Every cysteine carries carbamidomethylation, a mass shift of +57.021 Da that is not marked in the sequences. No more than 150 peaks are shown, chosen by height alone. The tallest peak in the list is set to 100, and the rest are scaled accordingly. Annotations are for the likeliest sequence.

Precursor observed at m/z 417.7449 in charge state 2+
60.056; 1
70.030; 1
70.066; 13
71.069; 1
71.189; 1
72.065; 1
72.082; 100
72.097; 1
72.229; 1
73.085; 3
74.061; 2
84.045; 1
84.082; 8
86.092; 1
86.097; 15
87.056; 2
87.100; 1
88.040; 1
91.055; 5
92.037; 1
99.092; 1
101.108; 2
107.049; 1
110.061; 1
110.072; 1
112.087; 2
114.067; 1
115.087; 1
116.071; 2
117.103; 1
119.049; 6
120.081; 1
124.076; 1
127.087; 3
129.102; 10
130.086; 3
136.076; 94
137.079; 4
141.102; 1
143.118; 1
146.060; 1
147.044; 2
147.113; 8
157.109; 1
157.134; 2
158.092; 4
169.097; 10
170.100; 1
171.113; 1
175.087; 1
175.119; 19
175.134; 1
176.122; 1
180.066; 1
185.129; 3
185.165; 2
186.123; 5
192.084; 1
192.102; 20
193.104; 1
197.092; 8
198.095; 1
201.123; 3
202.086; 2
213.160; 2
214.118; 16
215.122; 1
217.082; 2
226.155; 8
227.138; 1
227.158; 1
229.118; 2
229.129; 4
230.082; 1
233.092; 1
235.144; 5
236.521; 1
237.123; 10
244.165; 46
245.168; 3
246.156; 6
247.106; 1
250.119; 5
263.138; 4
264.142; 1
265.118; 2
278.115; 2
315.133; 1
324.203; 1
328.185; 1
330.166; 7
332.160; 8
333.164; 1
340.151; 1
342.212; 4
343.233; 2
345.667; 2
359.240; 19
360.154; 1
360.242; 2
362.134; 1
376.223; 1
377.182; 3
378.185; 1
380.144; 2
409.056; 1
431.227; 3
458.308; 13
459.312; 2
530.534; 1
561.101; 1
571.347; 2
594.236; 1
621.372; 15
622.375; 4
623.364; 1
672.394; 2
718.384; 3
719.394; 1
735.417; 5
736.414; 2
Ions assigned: 72.082: imm(V) | 136.076: imm(Y) | 175.119: y1 | 359.240: y3 | 214.118: b2 | 621.372: y5 | 86.097: imm(L/I) | 458.308: y4 | 197.092: b2-NH3 | 246.156: y2 | 735.417: y6 | 235.144: int(YV-CO) | 186.123: a2 | 250.119: int(NY-CO) | 137.079: imm(Y) M+1 | 158.092: y1-NH3 | 622.375: y5 M+1 | 342.212: y3-NH3 | 263.138: int(YV) | 229.129: y2-NH3 | 73.085: imm(V) M+1 | 185.129: int(LA) | 377.182: b3 | 718.384: y6-NH3 | 459.312: y4 M+1 | 278.115: int(NY) | 157.134: int(LA-CO) | 360.242: y3 M+1 | 87.056: imm(N) | 112.087: imm(R-NH3) | 185.165: int(VL-CO) | 213.160: int(VL) | 360.154: b3-NH3 | 215.122: b2 M+1 | 176.122: y1 M+1 | 376.223: int(YVL) | 264.142: int(YV) M+1 | 157.109: y1-H2O | 378.185: b3 M+1 | 719.394: y6-NH3 M+1 | 87.100: imm(L/I) M+1 | 198.095: b2-NH3 M+1
Candidates, best first:
1) VNYVLAR: near certain, 99%
Formula: C38H63N11O10
Calculated mass: 833.4759 Da
Error: -0.8 ppm
Intensity explained: 62%
Bonds covered: 6 of 6
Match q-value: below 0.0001
Stretches of unproven order: none

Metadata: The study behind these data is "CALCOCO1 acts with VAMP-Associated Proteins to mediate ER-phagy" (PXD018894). This sample is of Homo sapiens origin. Experimental condition: strain: Flp-In T-REx HEK293; material: cell lysate; genotype: stable expression of EGFP-CALCOCO1; treatment: bait: EGFP-CALCOCO1; extract: GFP immunoprecipitate. Digestion: trypsin. The spectra come from Q Exactive, and fragmentation was by HCD.